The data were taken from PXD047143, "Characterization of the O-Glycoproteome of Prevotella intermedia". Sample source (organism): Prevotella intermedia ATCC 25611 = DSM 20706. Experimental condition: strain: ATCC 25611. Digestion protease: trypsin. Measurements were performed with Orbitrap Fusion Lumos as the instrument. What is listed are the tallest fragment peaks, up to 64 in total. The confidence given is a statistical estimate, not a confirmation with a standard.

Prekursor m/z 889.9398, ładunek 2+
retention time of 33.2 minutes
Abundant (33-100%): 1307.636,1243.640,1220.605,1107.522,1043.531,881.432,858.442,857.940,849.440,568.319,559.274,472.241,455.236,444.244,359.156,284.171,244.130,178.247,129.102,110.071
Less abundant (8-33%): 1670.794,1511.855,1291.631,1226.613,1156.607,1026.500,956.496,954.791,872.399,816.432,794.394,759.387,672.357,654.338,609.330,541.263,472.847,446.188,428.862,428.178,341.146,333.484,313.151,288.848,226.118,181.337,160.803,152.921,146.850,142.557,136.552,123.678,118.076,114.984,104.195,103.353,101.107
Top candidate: KDDISLSGM[+15.9949]FTLGNHK
Reliability: high
Modifications: oxidation on M9
Error: -1.0 ppm
Explained intensity: 70%
Observed mass: 1777.865 Da
Residues the ladder does not order: K1-D2, G8-M9, F10-T11, G13-N14, H15-K16
Assignments: 858.442 precursor-CH4SO++ 13C | 857.940 precursor-CH4SO++ | 359.156 b3+ | 1243.640 y12-CH4SO+ | 1107.522 y10+ | 1043.531 y10-CH4SO+ | 1307.636 y12+ | 455.236 y4+ | 444.244 a4+ | 129.102 y1-H2O+ | 472.241 b4+ | 881.432 precursor-NH3++ | 244.130 b2+ | 284.171 y2+ | 559.274 b5+ | 110.071 imm. H | 568.319 y5+ | 1220.605 y11+ | 1156.607 y11-CH4SO+ | 341.146 b3-H2O+ | 956.496 y9-CH4SO+ | 759.387 b7+ | 672.357 b6+ | 226.118 b2-H2O+ | 541.263 b5-H2O+ | 816.432 y7+ | 654.338 b6-H2O+ | 101.107 a1+